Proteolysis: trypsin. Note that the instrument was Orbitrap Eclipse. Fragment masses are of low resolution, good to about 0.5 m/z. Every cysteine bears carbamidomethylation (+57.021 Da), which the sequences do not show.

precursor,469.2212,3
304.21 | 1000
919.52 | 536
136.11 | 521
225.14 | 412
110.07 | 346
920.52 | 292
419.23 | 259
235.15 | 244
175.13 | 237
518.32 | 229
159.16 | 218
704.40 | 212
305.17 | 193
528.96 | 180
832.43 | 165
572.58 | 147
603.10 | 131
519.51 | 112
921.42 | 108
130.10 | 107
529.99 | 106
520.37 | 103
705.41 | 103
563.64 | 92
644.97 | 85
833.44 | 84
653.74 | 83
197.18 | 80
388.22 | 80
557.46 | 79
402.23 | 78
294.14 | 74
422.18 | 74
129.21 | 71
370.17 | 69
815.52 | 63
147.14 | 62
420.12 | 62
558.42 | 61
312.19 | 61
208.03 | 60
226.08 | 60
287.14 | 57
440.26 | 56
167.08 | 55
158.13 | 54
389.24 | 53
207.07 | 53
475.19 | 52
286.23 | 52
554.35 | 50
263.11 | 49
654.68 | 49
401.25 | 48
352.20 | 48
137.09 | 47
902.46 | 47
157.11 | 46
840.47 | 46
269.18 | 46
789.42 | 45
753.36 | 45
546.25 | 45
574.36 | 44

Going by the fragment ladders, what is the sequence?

The precursor's neutral mass is 1404.642 Da, given m/z 469.2212 and charge 3+.

The y ions, taken from the C-terminus, build up from water plus a proton (19.018):
y1 175.13: +156.11 = R
y2 304.21: +129.08 = E
y3 419.23: +115.02 = D
y4 518.32: +99.09 = V
y5 704.40: +186.08 = W
y6 832.43: +128.03 = K/Q
y7 919.52: +87.09 = S
Step from the final y ion to the whole peptide (MH+): 486.13 = a stretch that the mass alone does not identify

b series read N-terminus first; origin at a proton (1.007):
b2 263.11: +262.10 = a mass that would fit D + F, or D + M(+15.99), or M + M, or V + Y
b(n) 574.36: +311.25 = a stretch that the mass alone does not identify

Between the cleavages of b 263.11 and y 919.52, by the precursor mass: 224.03 = a mass that would fit H + S

Reading, N- to C-terminus: <262.10><224.03>S(K/Q)WVDER (unresolved stretches are given as masses).

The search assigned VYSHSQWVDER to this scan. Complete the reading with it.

262.10 = VY (calculated 262.132)
224.03 = SH (calculated 224.091)
Calculated mass 1404.642 Da; observed 1404.642 Da.

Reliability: almost certain, 99%
Assigned peaks: 110.07 is immonium H | 136.11 is immonium Y | 157.11 is y1-H2O | 158.13 is y1-NH3 | 159.16 is immonium W | 175.13 is y1 | 235.15 is a2 | 263.11 is b2 | 286.23 is y2-H2O | 287.14 is y2-NH3 | 304.21 is y2 | 401.25 is y3-H2O | 402.23 is y3-NH3 | 419.23 is y3 | 420.12 is y3 isotope | 518.32 is y4 | 528.96 is y8 2+ | 572.58 is y9 2+ | 574.36 is b5 | 644.97 is y10-H2O 2+ | 653.74 is y10 2+ | 704.40 is y5 | 705.41 is y5 isotope | 832.43 is y6 | 833.44 is y6 isotope | 902.46 is y7-NH3 | 919.52 is y7 | 920.52 is y7 isotope